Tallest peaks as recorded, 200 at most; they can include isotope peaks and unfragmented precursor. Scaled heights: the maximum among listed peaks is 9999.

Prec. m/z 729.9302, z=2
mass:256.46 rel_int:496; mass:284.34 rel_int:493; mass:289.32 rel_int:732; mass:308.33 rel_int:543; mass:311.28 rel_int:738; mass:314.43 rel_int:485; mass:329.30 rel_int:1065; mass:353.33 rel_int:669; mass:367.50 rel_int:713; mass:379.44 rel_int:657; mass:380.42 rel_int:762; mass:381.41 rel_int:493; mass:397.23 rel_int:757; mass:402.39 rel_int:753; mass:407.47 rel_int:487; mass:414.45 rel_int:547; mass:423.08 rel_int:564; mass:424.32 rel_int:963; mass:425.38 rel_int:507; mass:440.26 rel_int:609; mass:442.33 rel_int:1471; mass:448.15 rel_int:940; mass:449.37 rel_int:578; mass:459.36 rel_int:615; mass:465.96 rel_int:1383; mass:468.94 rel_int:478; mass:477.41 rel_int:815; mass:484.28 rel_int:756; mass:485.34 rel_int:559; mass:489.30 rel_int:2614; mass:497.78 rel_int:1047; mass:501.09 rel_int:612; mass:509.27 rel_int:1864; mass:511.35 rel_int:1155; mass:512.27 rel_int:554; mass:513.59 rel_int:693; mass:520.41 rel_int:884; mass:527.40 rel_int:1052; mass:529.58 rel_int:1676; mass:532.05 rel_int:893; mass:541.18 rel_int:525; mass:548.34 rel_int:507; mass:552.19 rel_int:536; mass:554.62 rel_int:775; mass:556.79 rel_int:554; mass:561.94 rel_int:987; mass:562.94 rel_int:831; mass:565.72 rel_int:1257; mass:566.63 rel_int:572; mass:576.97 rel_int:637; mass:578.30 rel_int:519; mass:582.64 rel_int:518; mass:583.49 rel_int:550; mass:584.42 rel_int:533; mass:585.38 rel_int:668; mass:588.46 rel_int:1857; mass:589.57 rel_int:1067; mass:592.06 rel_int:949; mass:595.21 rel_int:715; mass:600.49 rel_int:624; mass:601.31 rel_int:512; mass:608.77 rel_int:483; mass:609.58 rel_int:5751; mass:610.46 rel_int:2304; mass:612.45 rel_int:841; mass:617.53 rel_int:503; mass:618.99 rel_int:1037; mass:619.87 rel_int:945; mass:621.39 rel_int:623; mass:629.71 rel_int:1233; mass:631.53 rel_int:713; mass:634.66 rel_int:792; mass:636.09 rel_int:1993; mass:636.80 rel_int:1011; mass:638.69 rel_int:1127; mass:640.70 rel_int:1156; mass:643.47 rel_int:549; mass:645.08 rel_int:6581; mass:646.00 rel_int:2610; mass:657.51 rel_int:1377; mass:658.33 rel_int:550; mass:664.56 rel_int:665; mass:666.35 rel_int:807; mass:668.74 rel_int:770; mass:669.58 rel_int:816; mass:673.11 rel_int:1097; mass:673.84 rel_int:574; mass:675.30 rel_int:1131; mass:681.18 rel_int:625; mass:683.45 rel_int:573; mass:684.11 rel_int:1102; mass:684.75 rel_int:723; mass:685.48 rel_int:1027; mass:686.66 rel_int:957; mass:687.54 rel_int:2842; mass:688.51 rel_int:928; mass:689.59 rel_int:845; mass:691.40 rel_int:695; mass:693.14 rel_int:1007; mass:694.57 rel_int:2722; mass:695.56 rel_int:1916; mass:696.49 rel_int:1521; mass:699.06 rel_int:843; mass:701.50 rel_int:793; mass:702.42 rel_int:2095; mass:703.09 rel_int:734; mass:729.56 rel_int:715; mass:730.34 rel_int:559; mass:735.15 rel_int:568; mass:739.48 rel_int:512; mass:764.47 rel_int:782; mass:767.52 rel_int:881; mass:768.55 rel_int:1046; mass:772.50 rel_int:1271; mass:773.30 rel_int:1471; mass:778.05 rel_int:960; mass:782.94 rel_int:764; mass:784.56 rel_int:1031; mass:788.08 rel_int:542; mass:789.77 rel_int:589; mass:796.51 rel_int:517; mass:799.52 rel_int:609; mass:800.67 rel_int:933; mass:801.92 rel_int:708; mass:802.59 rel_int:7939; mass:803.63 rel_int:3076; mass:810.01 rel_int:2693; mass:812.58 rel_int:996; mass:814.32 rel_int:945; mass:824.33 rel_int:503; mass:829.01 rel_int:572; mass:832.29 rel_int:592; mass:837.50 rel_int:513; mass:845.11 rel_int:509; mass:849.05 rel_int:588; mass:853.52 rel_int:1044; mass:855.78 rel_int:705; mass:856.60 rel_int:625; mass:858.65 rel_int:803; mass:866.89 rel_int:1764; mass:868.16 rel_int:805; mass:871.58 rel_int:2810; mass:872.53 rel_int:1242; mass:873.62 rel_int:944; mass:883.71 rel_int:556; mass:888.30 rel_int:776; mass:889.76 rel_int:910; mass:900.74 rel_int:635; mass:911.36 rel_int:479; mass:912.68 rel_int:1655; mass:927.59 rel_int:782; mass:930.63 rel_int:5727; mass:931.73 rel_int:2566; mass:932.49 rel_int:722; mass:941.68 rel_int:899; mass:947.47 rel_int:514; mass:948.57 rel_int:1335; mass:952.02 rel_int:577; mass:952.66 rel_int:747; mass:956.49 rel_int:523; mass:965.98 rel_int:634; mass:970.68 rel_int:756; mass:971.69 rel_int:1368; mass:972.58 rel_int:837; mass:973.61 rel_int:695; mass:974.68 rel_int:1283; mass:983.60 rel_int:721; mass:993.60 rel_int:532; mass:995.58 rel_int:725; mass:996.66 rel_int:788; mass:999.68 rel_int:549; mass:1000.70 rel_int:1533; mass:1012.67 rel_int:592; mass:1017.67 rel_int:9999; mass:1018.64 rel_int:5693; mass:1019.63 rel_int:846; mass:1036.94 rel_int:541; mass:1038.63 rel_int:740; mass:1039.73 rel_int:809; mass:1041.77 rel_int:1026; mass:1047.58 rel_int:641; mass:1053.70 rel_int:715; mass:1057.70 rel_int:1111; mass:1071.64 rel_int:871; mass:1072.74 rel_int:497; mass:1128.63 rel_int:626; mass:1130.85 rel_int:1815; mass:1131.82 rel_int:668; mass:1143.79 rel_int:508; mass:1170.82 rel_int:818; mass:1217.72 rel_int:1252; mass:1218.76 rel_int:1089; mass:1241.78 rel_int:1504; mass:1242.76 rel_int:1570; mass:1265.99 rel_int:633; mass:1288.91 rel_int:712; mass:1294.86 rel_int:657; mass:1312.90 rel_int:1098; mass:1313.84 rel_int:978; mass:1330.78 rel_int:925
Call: GLASISKDVVSLAAK
Estimated confidence: firm, 99%
Modifications: none | Molecular formula: C64H115N17O21 | Theoretical neutral mass: 1457.8453 Da | Mass error: +0.3 ppm | Matched intensity: 40% | Source protein: Acetyltransferase component of pyruvate dehydrogenase complex (DLAT, A0A8V0ZWH3) | Position in protein: 518-532
Assignments:
- 289.32: y3
- 402.39: y4
- 489.30: y5
- 588.46: y6
- 687.54: y7
- 802.59: y8
- 930.63: y9
- 465.96: y9++
- 1017.67: y10
- 1130.85: y11
- 1217.72: y12
- 609.58: y12++
- 1288.91: y13
- 645.08: y13++
- 329.30: b4
- 442.33: b5
- 657.51: b7
- 772.50: b8
- 871.58: b9
- 970.68: b10
- 1057.70: b11
- 1170.82: b12
- 1241.78: b13
- 1312.90: b14
- 784.56: y8-H2O
- 999.68: y10-H2O
- 1000.70: y10-NH3
- 311.28: b4-H2O
- 424.32: b5-H2O
- 511.35: b6-H2O
- 853.52: b9-H2O
- 952.66: b10-H2O
- 1294.86: b14-H2O
- 414.45: a5
- 658.33: b7 M+1
- 688.51: y7 M+1
- 803.63: y8 M+1
- 872.53: b9 M+1
- 931.73: y9 M+1
- 1018.64: y10 M+1
- 1131.82: y11 M+1
- 1218.76: y12 M+1
- 1313.84: b14 M+1

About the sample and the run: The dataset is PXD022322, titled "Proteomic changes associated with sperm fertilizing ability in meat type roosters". The analysed material came from Gallus gallus. Conditions of this sample: material: spermatozoa. Proteolysis was carried out with trypsin. The instrument used was LTQ Orbitrap Velos. Fragment tolerance: 0.5 m/z.